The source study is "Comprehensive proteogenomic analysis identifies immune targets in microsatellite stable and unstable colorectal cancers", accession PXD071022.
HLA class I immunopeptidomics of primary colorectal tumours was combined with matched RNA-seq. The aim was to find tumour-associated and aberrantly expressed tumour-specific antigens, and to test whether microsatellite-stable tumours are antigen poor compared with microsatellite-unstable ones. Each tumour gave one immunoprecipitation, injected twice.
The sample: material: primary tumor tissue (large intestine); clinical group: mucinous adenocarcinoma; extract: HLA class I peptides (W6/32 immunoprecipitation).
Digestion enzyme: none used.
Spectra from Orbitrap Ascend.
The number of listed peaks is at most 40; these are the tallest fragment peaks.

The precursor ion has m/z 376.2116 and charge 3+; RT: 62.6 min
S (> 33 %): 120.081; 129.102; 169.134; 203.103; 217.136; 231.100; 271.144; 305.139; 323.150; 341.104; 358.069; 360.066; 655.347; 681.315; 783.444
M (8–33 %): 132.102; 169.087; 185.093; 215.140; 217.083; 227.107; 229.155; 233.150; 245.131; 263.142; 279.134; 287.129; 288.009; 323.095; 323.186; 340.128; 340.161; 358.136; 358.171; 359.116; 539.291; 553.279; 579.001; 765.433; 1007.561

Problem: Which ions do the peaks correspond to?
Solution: 132.102 (y1 +I) | 233.150 (y2 +T) | 655.347 (y5 +YKM) | 783.444 (y6 +K) | 231.100 (b2 +TE) | 215.140 (y2-H2O) | 765.433 (y6-H2O) | 1007.561 (y8-H2O) | 203.103 (a2)

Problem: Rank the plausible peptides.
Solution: TELKYKMTI (prob. 99%)